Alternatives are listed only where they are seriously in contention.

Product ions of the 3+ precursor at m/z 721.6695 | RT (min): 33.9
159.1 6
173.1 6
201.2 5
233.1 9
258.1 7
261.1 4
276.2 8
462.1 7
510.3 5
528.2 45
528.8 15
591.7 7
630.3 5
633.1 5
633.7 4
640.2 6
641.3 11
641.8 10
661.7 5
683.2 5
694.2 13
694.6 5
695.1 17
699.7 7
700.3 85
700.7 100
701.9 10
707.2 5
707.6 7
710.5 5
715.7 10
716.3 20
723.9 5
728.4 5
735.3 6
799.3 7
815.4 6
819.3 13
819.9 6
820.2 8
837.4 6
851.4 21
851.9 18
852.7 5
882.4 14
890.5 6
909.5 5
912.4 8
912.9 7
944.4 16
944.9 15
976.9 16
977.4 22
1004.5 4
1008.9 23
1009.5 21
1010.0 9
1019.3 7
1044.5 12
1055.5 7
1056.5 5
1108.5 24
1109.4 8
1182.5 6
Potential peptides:
1) RNFM(ox)ESTPEPRPNEWEK: 90%
Modifications: oxidation on M4
Molecular formula: C93H139N27O31S
Calculated monoisotopic mass: 2161.9851 Da
Intensity explained: 28%
From protein: Band 4.1-like protein 2 (EPB41L2, O43491)
Protein positions: 653-669
Organism: Homo sapiens
Measured neutral mass: 2161.987 Da
Explained peaks:
159.1,Imm-W
258.1,y2-H2O
276.2,y2
462.1,y3
528.2,y8++
641.3,y10++
694.2,b5
715.7,precursor-H2O+++
851.4,b14++
882.4,b7
944.4,b15++
1008.9,b16++
1055.5,y8
1056.5,y8 isotope
1108.5,b9
1109.4,b9 isotope

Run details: Derived from Homo sapiens. The sample: clinical group: ovarian surgery patients. Enzyme used for proteolysis: trypsin. The peptide ions were fragmented by HCD; the mass spectrometer was Orbitrap Eclipse. MS2 resolution: low (0.5 m/z tolerance).